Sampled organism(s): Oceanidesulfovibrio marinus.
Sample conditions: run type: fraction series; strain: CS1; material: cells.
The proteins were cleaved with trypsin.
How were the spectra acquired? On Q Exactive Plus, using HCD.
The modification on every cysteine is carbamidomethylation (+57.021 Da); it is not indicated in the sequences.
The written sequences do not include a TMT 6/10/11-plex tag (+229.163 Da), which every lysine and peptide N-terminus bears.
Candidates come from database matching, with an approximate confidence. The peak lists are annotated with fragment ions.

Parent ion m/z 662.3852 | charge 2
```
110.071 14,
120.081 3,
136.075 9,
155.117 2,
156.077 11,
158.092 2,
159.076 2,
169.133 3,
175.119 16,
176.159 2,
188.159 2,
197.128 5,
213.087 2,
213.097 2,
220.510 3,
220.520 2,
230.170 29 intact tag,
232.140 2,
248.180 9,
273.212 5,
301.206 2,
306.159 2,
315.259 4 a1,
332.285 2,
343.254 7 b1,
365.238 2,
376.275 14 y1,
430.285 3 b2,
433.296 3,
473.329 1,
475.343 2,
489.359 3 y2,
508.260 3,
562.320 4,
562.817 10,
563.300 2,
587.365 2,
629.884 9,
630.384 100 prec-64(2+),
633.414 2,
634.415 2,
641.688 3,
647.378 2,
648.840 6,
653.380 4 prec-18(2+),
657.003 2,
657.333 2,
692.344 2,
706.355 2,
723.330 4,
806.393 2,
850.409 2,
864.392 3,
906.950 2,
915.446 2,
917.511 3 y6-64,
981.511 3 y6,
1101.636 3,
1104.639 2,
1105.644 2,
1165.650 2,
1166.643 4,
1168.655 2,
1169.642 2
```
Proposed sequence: ISM(ox)EELK
Confidence: 0.90
Formula: C52[13C]8H104N10[15N]2O18S
Monoisotopic mass: 1322.7521 Da
Error: +2.8 ppm
Matched intensity: 47%
Bond coverage: 4 of 6
Organism: Oceanidesulfovibrio marinus
Observed mass: 1322.756 Da
Order not shown by the fragments: M3-E5